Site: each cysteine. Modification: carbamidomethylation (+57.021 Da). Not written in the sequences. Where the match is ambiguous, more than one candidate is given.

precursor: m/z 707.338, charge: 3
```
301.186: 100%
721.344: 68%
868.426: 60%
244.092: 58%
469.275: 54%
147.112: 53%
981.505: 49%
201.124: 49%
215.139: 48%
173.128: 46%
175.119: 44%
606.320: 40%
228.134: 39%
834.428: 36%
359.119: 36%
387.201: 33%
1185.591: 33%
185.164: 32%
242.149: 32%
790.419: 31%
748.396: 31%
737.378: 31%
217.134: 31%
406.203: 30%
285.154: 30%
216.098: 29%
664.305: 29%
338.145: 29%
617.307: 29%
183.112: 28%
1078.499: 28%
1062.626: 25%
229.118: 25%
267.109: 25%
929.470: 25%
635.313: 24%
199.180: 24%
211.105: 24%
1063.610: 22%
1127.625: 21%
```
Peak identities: [(721.344, "y7"), (175.119, "y1"), (606.320, "y6"), (834.428, "y8"), (748.396, "b7"), (406.203, "y4"), (338.145, "b3"), (617.307, "b6-18"), (1078.499, "y10"), (267.109, "b2"), (635.313, "b6")]
Candidates, best first:
1. EHAPSIIFM[Oxidation]DEIDSIGSSR (confidence 90%)
Calculated monoisotopic mass: 2118.9892 Da
Share of listed intensity explained: 26%
Bond coverage: 10 of 18
Observed mass: 2118.992 Da

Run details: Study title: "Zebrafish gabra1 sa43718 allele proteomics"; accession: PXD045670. Sample origin: Danio rerio. Proteomics of whole brain homogenates from zebrafish larvae carrying the gabra1 sa43718 nonsense allele compared with wildtype siblings. Pools of nine brains per genotype with two biological replicates were analysed to find proteins with abnormal expression after loss of gabra1 function. TCA precipitation, PreOmics iST tryptic digestion, C18 nanoLC (180 min gradient), Q Exactive Plus DDA top10 positive mode, label-free spectral counts. For digestion, trypsin was used.